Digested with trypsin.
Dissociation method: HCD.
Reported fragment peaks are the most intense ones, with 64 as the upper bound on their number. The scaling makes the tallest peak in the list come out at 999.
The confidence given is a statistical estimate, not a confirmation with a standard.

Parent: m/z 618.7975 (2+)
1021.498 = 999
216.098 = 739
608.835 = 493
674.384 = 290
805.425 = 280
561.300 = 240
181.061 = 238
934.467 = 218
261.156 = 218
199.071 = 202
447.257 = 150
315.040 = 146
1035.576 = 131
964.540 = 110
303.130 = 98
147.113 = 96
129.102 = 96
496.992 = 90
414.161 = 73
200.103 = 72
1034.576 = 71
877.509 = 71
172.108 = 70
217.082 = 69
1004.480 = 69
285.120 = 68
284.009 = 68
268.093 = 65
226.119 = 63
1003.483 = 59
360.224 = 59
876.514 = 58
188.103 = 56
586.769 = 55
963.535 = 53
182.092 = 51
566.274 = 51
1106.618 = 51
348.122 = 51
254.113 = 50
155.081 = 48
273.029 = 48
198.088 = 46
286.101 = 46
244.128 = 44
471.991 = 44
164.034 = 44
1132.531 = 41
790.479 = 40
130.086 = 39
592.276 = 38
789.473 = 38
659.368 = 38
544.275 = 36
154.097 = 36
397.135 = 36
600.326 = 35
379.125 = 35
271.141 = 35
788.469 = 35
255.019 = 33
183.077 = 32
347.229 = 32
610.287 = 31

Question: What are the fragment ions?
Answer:
147.113  y1 +K
261.156  y2 +N
360.224  y3 +V
447.257  y4 +S
561.300  y5 +N
674.384  y6 +L
805.425  y7 +M
934.467  y8 +E
1021.498  y9 +S
216.098  b2 +SQ
303.130  b3 +S
129.102  y1-H2O
130.086  y1-NH3
244.128  y2-NH3
544.275  y5-NH3
1003.483  y9-H2O
1004.480  y9-NH3
1132.531  y10-NH3
566.274  y10-H2O++
198.088  b2-H2O
199.071  b2-NH3
285.120  b3-H2O
286.101  b3-NH3
414.161  b4-H2O
188.103  a2
610.287  p-NH3++
217.082  SE internal
348.122  SEM internal

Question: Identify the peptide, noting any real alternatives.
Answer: SQSEMLNSVNK
How sure: 99%